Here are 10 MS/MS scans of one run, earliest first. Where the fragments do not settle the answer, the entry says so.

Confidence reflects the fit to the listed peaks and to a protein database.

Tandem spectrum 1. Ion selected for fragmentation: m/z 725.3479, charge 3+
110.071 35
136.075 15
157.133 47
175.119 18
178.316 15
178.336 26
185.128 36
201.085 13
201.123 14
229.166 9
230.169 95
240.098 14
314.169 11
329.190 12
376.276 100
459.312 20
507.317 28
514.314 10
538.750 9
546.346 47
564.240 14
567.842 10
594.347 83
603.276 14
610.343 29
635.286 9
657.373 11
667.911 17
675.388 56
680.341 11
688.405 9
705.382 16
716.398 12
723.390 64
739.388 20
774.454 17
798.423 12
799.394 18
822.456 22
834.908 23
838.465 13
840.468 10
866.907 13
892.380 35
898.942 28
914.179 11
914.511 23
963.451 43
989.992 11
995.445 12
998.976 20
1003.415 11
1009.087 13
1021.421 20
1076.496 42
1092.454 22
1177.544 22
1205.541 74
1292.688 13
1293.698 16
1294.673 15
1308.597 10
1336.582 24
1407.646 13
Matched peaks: 376.276 [y1]; 230.169 [cleaved tag]; 594.347 [y3]; 1205.541 [b10]; 723.390 [y4]; 157.133 [a2]; 963.451 [y14-CH4SO++]; 1076.496 [b9]; 185.128 [b2]; 507.317 [y2]; 834.908 [y12-CH4SO++]; 1177.544 [a10]; 822.456 [y5]; 705.382 [y4-H2O]; 136.075 [Imm-Y]; 603.276 [b10++]; 564.240 [int. ERYD]; 866.907 [y12++]; 995.445 [y14++]; 314.169 [b3]; 538.750 [b9++]
Proposed sequence: LAEQAERYDEM[+15.9949]VESMK[+229.1629] (very strong)
Mods: oxidation on M11 and a TMT 6/10/11-plex tag on K16; Formula: C88[13C]4H149N22[15N]O33S2; Share of listed intensity explained: 50%; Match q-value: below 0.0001; Source protein: 14-3-3 protein epsilon (YWHAE, P62258); Order not fixed by the main ion series: L1-A2, A5-D9

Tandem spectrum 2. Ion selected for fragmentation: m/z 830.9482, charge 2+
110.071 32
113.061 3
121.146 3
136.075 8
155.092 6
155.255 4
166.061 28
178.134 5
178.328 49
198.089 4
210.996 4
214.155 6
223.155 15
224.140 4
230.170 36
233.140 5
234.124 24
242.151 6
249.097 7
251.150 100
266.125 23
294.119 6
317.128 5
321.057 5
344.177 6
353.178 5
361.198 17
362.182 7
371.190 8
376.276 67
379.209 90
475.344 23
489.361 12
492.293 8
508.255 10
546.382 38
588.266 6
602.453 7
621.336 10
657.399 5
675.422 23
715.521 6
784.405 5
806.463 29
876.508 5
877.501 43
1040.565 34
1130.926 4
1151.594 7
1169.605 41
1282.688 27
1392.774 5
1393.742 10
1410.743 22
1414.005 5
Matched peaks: 251.150 [b2]; 379.209 [b3]; 376.276 [y1]; 877.501 [y6]; 1169.605 [y8]; 546.382 [y3]; 230.170 [cleaved tag]; 1040.565 [y7]; 110.071 [Imm-H]; 806.463 [y5]; 1282.688 [y9]; 675.422 [y4]; 266.125 [int. HQ]; 475.344 [y2]; 1410.743 [y10]; 361.198 [b3-H2O]; 223.155 [a2]; 621.336 [b5]; 508.255 [int. HQIE]; 136.075 [Imm-Y]; 371.190 [int. QIE]; 492.293 [b4]; 1151.594 [y8-H2O]; 362.182 [b3-NH3]; 242.151 [int. QI]; 214.155 [int. QI-CO]; 233.140 [b2-H2O]; 784.405 [b6]
Proposed sequence: IHQIEYAMEAVK[+229.1629] (very strong)
Mods: a TMT 6/10/11-plex tag on K12; Formula: C72[13C]4H122N17[15N]O21S; Share of listed intensity explained: 76%; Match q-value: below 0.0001; Source protein: Proteasome subunit alpha type-1 (PSMA1, P25786); Order not fixed by the main ion series: I1-H2

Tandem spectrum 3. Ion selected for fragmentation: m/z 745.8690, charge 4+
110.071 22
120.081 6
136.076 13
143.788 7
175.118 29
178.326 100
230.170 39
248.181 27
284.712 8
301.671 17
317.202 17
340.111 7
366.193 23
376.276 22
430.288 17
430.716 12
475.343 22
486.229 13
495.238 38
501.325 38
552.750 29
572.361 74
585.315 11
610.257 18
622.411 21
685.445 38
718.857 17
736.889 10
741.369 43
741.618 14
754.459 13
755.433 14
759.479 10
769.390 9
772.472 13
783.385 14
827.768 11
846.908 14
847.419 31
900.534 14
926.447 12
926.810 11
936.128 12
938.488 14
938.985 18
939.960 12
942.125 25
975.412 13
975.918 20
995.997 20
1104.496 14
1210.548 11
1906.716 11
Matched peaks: 572.361 [b4]; 741.369 [prec-NH3++++]; 230.170 [cleaved tag]; 495.238 [y8++]; 501.325 [b3]; 685.445 [b5]; 552.750 [y9++]; 175.118 [y1]; 366.193 [y6++]; 995.997 [b16++]; 975.918 [y16-NH3++ M+1]; 938.985 [b15++ M+1]; 610.257 [y10++]; 301.671 [y5++]; 317.202 [b1]; 430.288 [b2]; 938.488 [b15++]; 741.618 [prec-NH3++++ M+1]; 900.534 [b7]; 1104.496 [y9]; 772.472 [b6]; 486.229 [y8-H2O++]; 975.412 [y16-NH3++]; 136.076 [Imm-Y]; 754.459 [b6-H2O]; 430.716 [y7++]; 585.315 [y5-NH3]
Proposed sequence: [+229.1629]-SLAALSQIAYQRNDDDEEEAARER selected as M+1 (strong)
Mods: a TMT 6/10/11-plex tag on the N-terminus; Formula: C120[13C]4H200N37[15N]O47; Share of listed intensity explained: 57%; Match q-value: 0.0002; Source protein: Isoform 3 of Caldesmon (CALD1, Q05682-3); Order not fixed by the main ion series: I8-D14, A20-E23

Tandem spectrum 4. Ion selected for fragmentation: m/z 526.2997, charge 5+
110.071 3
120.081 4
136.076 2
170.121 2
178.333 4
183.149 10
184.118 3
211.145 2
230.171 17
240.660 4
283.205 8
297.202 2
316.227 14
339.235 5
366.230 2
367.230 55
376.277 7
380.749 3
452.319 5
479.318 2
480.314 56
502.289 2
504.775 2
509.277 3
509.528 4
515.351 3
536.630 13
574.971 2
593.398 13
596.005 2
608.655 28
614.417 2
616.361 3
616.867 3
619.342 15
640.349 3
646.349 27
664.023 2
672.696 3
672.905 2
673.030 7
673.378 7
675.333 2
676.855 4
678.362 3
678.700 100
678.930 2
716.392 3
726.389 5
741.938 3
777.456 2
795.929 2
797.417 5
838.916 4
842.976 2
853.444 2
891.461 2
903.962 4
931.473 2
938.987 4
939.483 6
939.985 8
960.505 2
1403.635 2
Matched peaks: 678.700 [y15+++]; 480.314 [b2]; 367.230 [b1]; 608.655 [y13+++]; 646.349 [y14+++]; 230.171 [cleaved tag]; 619.342 [y8++]; 316.227 [y3++]; 593.398 [b3]; 536.630 [y11+++]; 183.149 [int. LP-CO]; 376.277 [y1]; 339.235 [a1]; 452.319 [a2]; 726.389 [y10++]; 903.962 [y13-NH3++]; 240.660 [b2++]; 120.081 [Imm-F]; 676.855 [y9++]; 380.749 [y4++]; 515.351 [y2-NH3]; 716.392 [y16+++]; 184.118 [b1++]; 110.071 [Imm-H]; 853.444 [y12-NH3++]; 574.971 [y12+++]; 211.145 [int. LP]; 614.417 [y3-NH3]; 297.202 [b3++]; 960.505 [y14-NH3++]; 502.289 [y6++]; 795.929 [y11-NH3++]
Proposed sequence: [+229.1629]-HLLPLTDRVDSFNEEVRK[+229.1629] selected as M+1 (very strong)
Mods: a TMT 6/10/11-plex tag on the N-terminus and a TMT 6/10/11-plex tag on K18; Formula: C111[13C]8H194N30[15N]2O34; Share of listed intensity explained: 80%; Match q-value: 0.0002; Source protein: Integrin beta-5 (ITGB5, P18084); Order not fixed by the main ion series: S11-F12, N13-E14, V16-R17

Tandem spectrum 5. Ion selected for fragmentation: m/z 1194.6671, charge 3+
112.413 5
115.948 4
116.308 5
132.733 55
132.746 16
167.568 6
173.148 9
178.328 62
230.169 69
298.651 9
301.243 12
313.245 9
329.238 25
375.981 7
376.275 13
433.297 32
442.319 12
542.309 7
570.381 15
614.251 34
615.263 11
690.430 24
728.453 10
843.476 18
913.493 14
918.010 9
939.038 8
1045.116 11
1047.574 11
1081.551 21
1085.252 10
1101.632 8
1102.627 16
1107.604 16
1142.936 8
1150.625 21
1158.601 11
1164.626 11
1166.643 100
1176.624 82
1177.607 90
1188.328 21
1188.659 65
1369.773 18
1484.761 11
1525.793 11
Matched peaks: 230.169 [cleaved tag]; 1188.659 [prec-NH3+++ M+1]; 433.297 [y2]; 329.238 [b1]; 690.430 [y5]; 1188.328 [prec-NH3+++]; 843.476 [b6]; 570.381 [b3]; 376.275 [y1]; 442.319 [b2]; 301.243 [a1]; 728.453 [b5]; 1101.632 [b14++]
Proposed sequence: [+229.1629]-VIQSADSK[+229.1629]TK[+229.1629]ENVNATENC[+57.0215]ISAVGK[+229.1629] selected as M+2 (strong)
Mods: a TMT 6/10/11-plex tag on the N-terminus, a TMT 6/10/11-plex tag on K8, a TMT 6/10/11-plex tag on K10, carbamidomethylation on C19 and a TMT 6/10/11-plex tag on K25; Formula: C141[13C]16H267N37[15N]4O50S; Share of listed intensity explained: 31%; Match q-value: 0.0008; Source protein: Importin-5 (IPO5, O00410); Order not fixed by the main ion series: S4-A5, S7-N14, A15-I20, S21-V23

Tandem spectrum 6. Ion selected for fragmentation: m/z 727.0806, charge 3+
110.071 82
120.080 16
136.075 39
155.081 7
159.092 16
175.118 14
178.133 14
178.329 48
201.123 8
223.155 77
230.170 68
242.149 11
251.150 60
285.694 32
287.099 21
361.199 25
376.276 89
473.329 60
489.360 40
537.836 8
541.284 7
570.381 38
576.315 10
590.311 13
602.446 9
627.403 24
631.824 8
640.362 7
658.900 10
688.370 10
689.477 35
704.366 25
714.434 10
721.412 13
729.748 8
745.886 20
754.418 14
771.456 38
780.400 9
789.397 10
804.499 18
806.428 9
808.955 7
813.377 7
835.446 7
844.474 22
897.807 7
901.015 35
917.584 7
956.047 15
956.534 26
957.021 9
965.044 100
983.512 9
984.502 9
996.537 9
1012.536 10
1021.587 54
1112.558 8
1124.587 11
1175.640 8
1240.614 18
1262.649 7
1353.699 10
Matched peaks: 965.044 [y15++]; 376.276 [y1]; 110.071 [Imm-H]; 223.155 [a2]; 230.170 [cleaved tag]; 251.150 [b2]; 1021.587 [y16++]; 489.360 [y2]; 689.477 [y4]; 901.015 [y14++]; 956.534 [y15-NH3++]; 361.199 [b3-H2O]; 844.474 [y13++]; 745.886 [b13++]; 804.499 [y5]; 956.047 [y15-H2O++]; 721.412 [prec-NH3+++]; 242.149 [int. LQ]; 789.397 [b14++]; 688.370 [b12++]; 602.446 [y3]; 780.400 [b14-H2O++]; 201.123 [int. SL]; 631.824 [b11++]; 1262.649 [b11]; 917.584 [y6]; 808.955 [y12++]
Proposed sequence: HLQLAIRGDEELDSLIK[+229.1629] (very strong)
Mods: a TMT 6/10/11-plex tag on K17; Formula: C93[13C]4H164N25[15N]O30; Share of listed intensity explained: 59%; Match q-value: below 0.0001; Order not fixed by the main ion series: I6-E11

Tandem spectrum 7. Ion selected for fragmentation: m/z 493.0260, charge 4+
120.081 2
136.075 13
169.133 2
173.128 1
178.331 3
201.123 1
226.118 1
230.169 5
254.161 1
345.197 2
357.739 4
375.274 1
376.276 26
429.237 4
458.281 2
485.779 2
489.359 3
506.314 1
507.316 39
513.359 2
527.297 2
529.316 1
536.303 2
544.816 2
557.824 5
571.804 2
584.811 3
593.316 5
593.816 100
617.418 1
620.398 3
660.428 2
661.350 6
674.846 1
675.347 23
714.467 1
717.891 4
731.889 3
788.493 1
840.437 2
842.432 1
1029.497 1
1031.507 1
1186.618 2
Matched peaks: 593.816 [b9++]; 507.316 [y2]; 376.276 [y1]; 675.347 [b10++]; 136.075 [Imm-Y]; 230.169 [cleaved tag]; 429.237 [b6++]; 731.889 [b11++]; 584.811 [b9-H2O++]; 620.398 [y3]; 345.197 [b1]; 536.303 [b8++]; 527.297 [b8-H2O++]; 840.437 [b6-NH3]; 1186.618 [b9]; 458.281 [b2]; 485.779 [b7++]; 254.161 [y2++]; 529.316 [b3]
Proposed sequence: [+229.1629]-DLAGRDLTDYLMK[+229.1629] (very strong)
Mods: a TMT 6/10/11-plex tag on the N-terminus and a TMT 6/10/11-plex tag on K13; Formula: C81[13C]8H147N19[15N]2O26S; Share of listed intensity explained: 81%; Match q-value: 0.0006; Order not fixed by the main ion series: G4-D6

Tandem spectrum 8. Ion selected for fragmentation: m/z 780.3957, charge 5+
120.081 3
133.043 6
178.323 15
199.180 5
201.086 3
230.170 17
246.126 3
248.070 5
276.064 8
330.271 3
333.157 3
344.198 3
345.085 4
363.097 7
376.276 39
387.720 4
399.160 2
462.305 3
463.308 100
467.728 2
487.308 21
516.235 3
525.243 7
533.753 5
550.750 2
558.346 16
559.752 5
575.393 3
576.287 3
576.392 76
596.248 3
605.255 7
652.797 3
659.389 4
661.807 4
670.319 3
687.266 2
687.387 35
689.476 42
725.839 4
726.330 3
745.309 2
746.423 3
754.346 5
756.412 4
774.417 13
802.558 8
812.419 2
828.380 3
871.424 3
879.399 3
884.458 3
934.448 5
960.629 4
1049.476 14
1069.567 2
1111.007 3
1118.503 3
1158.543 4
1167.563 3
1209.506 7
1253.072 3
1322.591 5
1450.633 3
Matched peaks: 463.308 [y2]; 576.392 [y3]; 689.476 [y4]; 376.276 [y1]; 687.387 [b4]; 487.308 [b2]; 230.170 [cleaved tag]; 558.346 [b3]; 1049.476 [b7]; 774.417 [b5]; 802.558 [y5]; 276.064 [int. C[+57.0215]D]; 363.097 [int. SC[+57.0215]D]; 1209.506 [b8]; 525.243 [b7++]; 605.255 [b8++]; 133.043 [Imm-C(cam)]; 754.346 [b11++]; 1322.591 [b9]; 934.448 [b6]; 248.070 [int. SC[+57.0215]]; 960.629 [y7]; 659.389 [a4]; 661.807 [b9++]; 756.412 [b5-H2O]; 1158.543 [b18-H2O++]; 345.085 [int. SC[+57.0215]D-H2O]; 746.423 [a5]; 1167.563 [b18++]; 120.081 [Imm-F]; 1450.633 [b10]; 201.086 [int. EA]; 344.198 [b4++]; 1111.007 [b17++]; 596.248 [b8-H2O++]; 330.271 [a1]; 333.157 [int. QGF]; 1253.072 [b21++]; 516.235 [b7-H2O++]; 652.797 [b9-H2O++]; 467.728 [b6++]
Proposed sequence: K[+229.1629]EAESC[+57.0215]DC[+57.0215]LQGFQLTHSLGGGTGSGMGTLLISK[+229.1629] (moderate); K[+229.1629]EAESC[+57.0215]DC[+57.0215]LQGFQLTHSLGGGTGSGMGTLLLSK[+229.1629] (very weak)

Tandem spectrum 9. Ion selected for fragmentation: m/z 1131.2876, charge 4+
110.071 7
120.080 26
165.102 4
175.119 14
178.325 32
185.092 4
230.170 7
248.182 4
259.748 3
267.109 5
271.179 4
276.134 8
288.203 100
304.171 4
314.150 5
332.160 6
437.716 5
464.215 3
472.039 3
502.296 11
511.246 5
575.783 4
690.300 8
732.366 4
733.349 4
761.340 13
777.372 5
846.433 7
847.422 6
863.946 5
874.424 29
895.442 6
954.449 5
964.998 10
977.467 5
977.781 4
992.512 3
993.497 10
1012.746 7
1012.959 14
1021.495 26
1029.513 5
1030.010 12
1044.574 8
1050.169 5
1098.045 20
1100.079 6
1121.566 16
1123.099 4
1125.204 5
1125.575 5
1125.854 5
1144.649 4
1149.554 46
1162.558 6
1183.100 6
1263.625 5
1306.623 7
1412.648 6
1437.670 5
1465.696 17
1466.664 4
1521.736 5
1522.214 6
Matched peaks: 288.203 [y2]; 1149.554 [b9]; 874.424 [b7]; 120.080 [Imm-F]; 1021.495 [b8]; 1098.045 [y16++]; 175.119 [y1]; 761.340 [b6]; 1030.010 [y15++ M+1]; 502.296 [y4]; 993.497 [a8]; 964.998 [y14++]; 690.300 [b5]; 276.134 [int. FQ]; 1306.623 [y20++]; 846.433 [a7]; 110.071 [Imm-H]; 230.170 [cleaved tag]; 332.160 [int. PSF]; 1183.100 [y18++]; 314.150 [int. PSF-H2O]; 1521.736 [y24++]; 863.946 [y12++]; 437.716 [b7++]; 1029.513 [y15++]; 511.246 [b8++]; 1125.204 [y27+++]; 267.109 [int. HE]; 732.366 [y16+++]; 733.349 [a6]; 185.092 [int. PS]; 271.179 [y2-NH3]; 464.215 [int. TTFN]
Proposed sequence: FRC[+57.0215]PEALFQPSFLGMESC[+57.0215]GIHETTFNSIMK[+229.1629]C[+57.0215]DVDIR (strong)
Mods: carbamidomethylation on C3, carbamidomethylation on C18, a TMT 6/10/11-plex tag on K30 and carbamidomethylation on C31; Formula: C194[13C]4H306N51[15N]O59S5; Share of listed intensity explained: 67%; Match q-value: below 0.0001; Order not fixed by the main ion series: F1-E5, P10-F12, L13-E16, S17-C18, G19-I20, F25-D32, V33-D34

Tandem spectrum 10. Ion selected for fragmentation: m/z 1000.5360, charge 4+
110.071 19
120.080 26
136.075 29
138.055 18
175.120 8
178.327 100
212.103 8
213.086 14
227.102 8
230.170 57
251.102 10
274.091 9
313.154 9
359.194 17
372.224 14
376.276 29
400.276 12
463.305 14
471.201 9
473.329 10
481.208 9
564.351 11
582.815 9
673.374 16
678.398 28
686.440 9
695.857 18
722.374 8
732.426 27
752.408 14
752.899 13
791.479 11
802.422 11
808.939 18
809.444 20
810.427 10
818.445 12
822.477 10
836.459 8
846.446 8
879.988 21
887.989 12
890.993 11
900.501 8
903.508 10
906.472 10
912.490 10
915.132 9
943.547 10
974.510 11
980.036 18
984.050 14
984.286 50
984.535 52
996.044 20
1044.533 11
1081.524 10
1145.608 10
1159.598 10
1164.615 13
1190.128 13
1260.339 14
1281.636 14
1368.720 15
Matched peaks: 230.170 [cleaved tag]; 376.276 [y1]; 136.075 [Imm-Y]; 678.398 [y4]; 120.080 [Imm-F]; 673.374 [b4]; 463.305 [y2]; 1190.128 [b16++]; 887.989 [y13++]; 1044.533 [b7]; 564.351 [y3]; 802.422 [b5]; 791.479 [y5]
Proposed sequence: [+229.1629]-TLNDELEIIEGM[+15.9949]K[+229.1629]FDRGYISPYFINTSK[+229.1629] selected as M+2 (strong)
Mods: a TMT 6/10/11-plex tag on the N-terminus, oxidation on M12, a TMT 6/10/11-plex tag on K13 and a TMT 6/10/11-plex tag on K28; Formula: C173[13C]12H289N38[15N]3O54S; Share of listed intensity explained: 25%; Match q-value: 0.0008; Source protein: 60 kDa heat shock protein, mitochondrial (HSPD1, P10809); Order not fixed by the main ion series: T1-D4, L6-E7, I8-D15, G17-F23

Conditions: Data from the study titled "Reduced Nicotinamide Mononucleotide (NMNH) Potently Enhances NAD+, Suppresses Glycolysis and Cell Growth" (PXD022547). The biological source of the sample is Homo sapiens. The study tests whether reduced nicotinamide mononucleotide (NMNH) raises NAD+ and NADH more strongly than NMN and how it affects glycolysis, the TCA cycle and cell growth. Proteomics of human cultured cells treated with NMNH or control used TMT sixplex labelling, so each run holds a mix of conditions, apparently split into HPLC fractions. Sample conditions: material: cultured cells. Protease used: trypsin. Fragmentation: HCD; instrument: Orbitrap Fusion Lumos.